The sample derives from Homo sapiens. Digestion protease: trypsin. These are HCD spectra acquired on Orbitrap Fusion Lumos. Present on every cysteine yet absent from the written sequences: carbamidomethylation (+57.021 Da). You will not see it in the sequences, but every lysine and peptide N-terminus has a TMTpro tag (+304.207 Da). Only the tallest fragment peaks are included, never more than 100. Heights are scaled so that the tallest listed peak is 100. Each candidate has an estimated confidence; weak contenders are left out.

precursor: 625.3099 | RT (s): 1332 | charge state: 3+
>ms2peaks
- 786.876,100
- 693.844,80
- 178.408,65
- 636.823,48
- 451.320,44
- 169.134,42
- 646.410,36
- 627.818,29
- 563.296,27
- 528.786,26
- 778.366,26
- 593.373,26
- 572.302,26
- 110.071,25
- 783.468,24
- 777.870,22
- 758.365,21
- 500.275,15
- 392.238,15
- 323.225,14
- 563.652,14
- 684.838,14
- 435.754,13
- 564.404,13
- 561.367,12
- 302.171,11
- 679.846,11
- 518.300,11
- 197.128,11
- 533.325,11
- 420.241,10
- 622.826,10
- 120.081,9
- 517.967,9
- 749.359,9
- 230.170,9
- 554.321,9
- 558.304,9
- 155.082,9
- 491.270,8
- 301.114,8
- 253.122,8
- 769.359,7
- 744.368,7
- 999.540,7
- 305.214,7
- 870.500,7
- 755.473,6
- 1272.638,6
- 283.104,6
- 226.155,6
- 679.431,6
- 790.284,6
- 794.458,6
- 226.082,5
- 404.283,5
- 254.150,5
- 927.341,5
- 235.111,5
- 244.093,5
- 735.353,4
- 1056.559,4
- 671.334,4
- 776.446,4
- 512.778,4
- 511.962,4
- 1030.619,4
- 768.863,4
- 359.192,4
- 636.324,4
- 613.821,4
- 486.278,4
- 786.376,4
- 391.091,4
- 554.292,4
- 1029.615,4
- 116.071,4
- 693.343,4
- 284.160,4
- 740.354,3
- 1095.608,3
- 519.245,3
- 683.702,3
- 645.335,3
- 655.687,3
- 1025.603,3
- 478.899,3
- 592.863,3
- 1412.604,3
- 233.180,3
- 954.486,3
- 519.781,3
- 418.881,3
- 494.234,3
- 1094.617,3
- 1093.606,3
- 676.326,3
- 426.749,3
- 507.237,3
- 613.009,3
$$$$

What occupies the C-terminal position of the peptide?
S (serine).

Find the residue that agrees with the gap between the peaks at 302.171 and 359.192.
Gap: 57.021 | Match: glycine (G) | Residue mass: 57.021

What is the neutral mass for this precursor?
Multiplying (m/z − 1.00728) by 3 gives a neutral mass of 1872.908 Da.

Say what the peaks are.
302.171 is y3; 359.192 is y4; 420.241 is b1; 533.325 is b2; 646.410 is b3; 783.468 is b4; 392.238 is b4(2+); 870.500 is b5; 435.754 is b5(2+); 999.540 is b6; 500.275 is b6(2+); 1056.559 is b7; 528.786 is b7(2+); 572.302 is b8(2+); 1272.638 is b9; 636.823 is b9(2+); 693.844 is b10(2+); 758.365 is b11(2+); 786.876 is b12(2+); 284.160 is y3-H2O; 426.749 is b5-H2O(2+); 491.270 is b6-H2O(2+); 519.781 is b7-H2O(2+); 563.296 is b8-H2O(2+); 627.818 is b9-H2O(2+); 684.838 is b10-H2O(2+); 749.359 is b11-H2O(2+); 777.870 is b12-H2O(2+); 778.366 is b12-NH3(2+); 755.473 is a4; 155.082 is int(GP); 169.134 is int(PV-CO); 197.128 is int(PV); 226.082 is int(EN-H2O); 244.093 is int(EN); 254.150 is int(GPV); 283.104 is int(NEG-H2O); 301.114 is int(NEG); 110.071 is Imm-H; 305.214 is whole tag

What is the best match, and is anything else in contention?
DLLHSEGSENEGPVS - confident, 99%

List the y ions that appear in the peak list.
y3 and y4.

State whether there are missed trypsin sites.
No missed cleavages.

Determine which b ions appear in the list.
b1, b2, b3, b4, b5, b6, b7, b8, b9, b10, b11 and b12.

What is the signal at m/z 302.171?
At m/z 302.171 the ion is y3, which denotes the last 3 residues (PVS), charge 1+.